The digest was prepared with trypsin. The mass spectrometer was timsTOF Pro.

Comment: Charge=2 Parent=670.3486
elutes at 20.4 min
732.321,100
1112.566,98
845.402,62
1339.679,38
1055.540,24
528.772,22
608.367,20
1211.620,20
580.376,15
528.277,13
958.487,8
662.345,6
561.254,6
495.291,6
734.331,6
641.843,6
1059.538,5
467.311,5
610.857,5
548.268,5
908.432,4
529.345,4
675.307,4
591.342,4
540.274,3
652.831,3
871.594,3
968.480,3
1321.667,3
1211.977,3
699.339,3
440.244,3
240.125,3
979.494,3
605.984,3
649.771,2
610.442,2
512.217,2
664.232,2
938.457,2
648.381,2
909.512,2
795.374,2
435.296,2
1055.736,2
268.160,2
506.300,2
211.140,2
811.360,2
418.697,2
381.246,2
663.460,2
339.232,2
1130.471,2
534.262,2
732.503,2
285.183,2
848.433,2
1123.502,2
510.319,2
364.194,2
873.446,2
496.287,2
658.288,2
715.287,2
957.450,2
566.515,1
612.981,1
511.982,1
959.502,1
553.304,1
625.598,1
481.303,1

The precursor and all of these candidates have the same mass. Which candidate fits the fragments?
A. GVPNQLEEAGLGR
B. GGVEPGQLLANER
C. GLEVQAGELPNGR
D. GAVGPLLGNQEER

D, GAVGPLLGNQEER. How many b and y ions match? 2 for A, 1 for B, 1 for C and 12 for D.

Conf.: 0.99
Identified fragments:
- y4, 561.25
- y5 +N, 675.31
- y6 +G, 732.32
- y7 +L, 845.40
- y8 +L, 958.49
- y9 +P, 1055.54
- y9(2+), 528.28
- y10 +G, 1112.57
- y11 +V, 1211.62
- y12(2+) +A, 641.84
- b6, 495.29
- b7 +L, 608.37
- y5-NH3, 658.29
- y6-NH3, 715.29
- y10-NH3(2+), 548.27
- b5-H2O, 364.19
- a7, 580.38
- parent, 1339.68
- int. GPLL, 381.25